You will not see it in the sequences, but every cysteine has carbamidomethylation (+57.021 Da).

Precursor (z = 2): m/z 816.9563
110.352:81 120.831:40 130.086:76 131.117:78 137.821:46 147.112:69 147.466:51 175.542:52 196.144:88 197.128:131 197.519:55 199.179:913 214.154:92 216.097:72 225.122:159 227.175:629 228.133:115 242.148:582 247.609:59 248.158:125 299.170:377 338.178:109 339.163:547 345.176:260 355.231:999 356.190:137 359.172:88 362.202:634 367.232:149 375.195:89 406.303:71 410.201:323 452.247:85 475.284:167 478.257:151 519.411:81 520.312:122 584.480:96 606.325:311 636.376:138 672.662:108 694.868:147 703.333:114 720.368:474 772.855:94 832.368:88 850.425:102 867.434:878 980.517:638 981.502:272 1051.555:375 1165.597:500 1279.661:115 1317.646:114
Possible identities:
* ILQLNAIFNMLNTK (99%)
PTMs: none | Formula: C74H125N19O20S | Theoretical neutral mass: 1631.9069 Da | Precursor mass error: -5.4 ppm | Source protein: Caspase-1 (CASP1, P29466) | Neutral mass: 1631.898 Da | Order taken from the database: none
Annotation:
| m/z | ion |
|---|---|
| 130.086 | y1-NH3 |
| 147.112 | y1 |
| 199.179 | a2 |
| 214.154 | internal LQ-CO |
| 216.097 | internal NT |
| 227.175 | b2 |
| 228.133 | internal LN |
| 242.148 | internal LQ |
| 248.158 | y2 |
| 299.170 | internal LNA |
| 345.176 | y3-NH3 |
| 355.231 | b3 |
| 356.190 | internal QLN |
| 359.172 | internal NML |
| 362.202 | y3 |
| 475.284 | y4 |
| 606.325 | y5 |
| 694.868 | y12-H2O++ |
| 720.368 | y6 |
| 867.434 | y7 |
| 980.517 | y8 |
| 1051.555 | y9 |
| 1165.597 | y10 |

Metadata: Sample from Homo sapiens. Fragmentation was done with HCD.